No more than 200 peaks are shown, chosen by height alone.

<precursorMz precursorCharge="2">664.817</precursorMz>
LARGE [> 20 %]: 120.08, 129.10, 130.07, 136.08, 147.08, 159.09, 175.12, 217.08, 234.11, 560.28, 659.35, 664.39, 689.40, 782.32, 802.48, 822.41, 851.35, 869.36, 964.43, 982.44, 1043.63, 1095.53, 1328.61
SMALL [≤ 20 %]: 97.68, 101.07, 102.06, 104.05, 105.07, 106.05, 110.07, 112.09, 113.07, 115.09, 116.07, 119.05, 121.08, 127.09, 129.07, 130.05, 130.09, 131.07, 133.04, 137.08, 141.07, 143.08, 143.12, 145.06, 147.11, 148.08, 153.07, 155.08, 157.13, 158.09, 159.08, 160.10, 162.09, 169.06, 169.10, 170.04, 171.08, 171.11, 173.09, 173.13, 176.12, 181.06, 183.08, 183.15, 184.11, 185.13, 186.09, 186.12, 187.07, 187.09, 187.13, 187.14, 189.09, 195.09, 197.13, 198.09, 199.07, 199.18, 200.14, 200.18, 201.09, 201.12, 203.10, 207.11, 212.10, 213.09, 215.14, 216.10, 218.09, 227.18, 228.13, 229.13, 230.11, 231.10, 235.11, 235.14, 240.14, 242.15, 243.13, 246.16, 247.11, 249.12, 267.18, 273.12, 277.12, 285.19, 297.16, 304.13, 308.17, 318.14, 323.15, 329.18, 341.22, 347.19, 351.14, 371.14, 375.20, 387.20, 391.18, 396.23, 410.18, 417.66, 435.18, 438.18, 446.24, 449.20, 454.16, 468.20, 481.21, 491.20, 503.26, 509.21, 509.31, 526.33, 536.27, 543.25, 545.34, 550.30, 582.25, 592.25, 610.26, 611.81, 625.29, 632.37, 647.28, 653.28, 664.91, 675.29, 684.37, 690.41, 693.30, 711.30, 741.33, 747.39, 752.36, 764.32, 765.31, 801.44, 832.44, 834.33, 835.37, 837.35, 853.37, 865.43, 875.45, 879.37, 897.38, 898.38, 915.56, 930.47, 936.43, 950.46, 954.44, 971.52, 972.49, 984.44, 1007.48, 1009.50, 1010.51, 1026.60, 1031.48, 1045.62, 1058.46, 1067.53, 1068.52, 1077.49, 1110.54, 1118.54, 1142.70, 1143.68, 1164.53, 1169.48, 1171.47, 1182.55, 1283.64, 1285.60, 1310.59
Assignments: 147.08 y1, 234.11 y2, 347.19 y3, 747.39 y7, 195.09 b2, 308.17 b3, 468.20 b4, 582.25 b5, 653.28 b6, 782.32 b7, 869.36 b8, 435.18 b8²⁺, 982.44 b9, 1095.53 b10, 1182.55 b11, 129.07 y1-H2O, 130.05 y1-NH3, 216.10 y2-H2O, 217.08 y2-NH3, 329.18 y3-H2O, 764.32 b7-H2O, 765.31 b7-NH3, 851.35 b8-H2O, 964.43 b9-H2O, 625.29 a6, 954.44 a9, 1067.53 a10, 101.07 immonium Q, 102.06 immonium E, 110.07 immonium H, 133.04 immonium C(cam), 148.08 y1 isotope, 218.09 y2-NH3 isotope, 235.11 y2 isotope
Match: HGLC(+57.02)NAESLISQ
Match probability: 99%
Elemental formula: C54H89N17O20S; Monoisotopic mass: 1327.6190 Da; Share of listed intensity explained: 34%; Cleavages seen: 10 of 11; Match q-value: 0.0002; Measured neutral mass: 1327.619 Da; Order not fixed by the main ion series: H1-G2

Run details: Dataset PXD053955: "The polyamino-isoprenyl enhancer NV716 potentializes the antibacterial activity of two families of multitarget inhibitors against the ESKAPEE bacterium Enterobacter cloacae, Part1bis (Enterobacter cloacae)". Derived from Enterobacter cloacae. Experimental condition: strain: ATCC 23355; material: cell lysate; extract: streptavidin enrichment of click-labelled proteins. The proteins were cleaved with trypsin. MS/MS acquired on Q Exactive Plus. The software merged each recognised isotope cluster into one peak at charge 1.